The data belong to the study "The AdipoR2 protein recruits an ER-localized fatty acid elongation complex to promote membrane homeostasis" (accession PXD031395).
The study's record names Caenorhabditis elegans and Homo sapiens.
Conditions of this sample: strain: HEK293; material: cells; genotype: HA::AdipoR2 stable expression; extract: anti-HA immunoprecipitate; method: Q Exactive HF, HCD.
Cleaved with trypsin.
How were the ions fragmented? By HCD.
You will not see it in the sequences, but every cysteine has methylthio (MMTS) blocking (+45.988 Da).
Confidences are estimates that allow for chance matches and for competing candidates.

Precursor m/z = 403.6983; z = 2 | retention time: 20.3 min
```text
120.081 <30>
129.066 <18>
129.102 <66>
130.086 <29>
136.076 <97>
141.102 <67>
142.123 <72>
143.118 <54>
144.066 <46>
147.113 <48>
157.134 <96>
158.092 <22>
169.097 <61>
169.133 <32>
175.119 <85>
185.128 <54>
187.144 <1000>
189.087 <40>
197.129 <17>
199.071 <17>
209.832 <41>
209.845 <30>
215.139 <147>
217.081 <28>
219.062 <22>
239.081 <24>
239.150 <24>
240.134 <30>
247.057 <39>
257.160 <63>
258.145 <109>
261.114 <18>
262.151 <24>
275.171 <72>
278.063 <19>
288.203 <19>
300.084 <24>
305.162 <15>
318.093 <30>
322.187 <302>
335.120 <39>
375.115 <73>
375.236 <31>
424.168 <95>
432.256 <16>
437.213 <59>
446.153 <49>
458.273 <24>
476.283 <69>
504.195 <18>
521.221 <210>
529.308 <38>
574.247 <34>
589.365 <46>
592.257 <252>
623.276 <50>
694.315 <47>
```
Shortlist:
1. TIAPCQK (prob. 0.99)
PTMs: only the fixed ones; Molecular formula: C33H59N9O10S2; Monoisotopic mass: 805.3826 Da; Cleavages seen: 5 of 6; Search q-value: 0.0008; From protein: Stress-70 protein, mitochondrial (HSPA9, P38646); Precursor neutral mass: 805.382 Da; Residues whose order the peaks leave open: T1-I2
Labelled peaks:
y1 +K	147.113
y2 +Q	275.171
y3 +C	424.168
y4 +P	521.221
y4++	261.114
y5 +A	592.257
b2 +TI	215.139
y1-H2O	129.102
y1-NH3	130.086
y2-H2O	257.160
y2-NH3	258.145
y4-NH3	504.195
b2-H2O	197.129
a2	187.144
int. AP-CO	141.102
int. IA-CO	157.134
int. AP	169.097
int. IA	185.128
int. PC-CO	219.062
int. PC	247.057
int. CQ	278.063
int. APC	318.093
int. PCQ	375.115
int. APCQ	446.153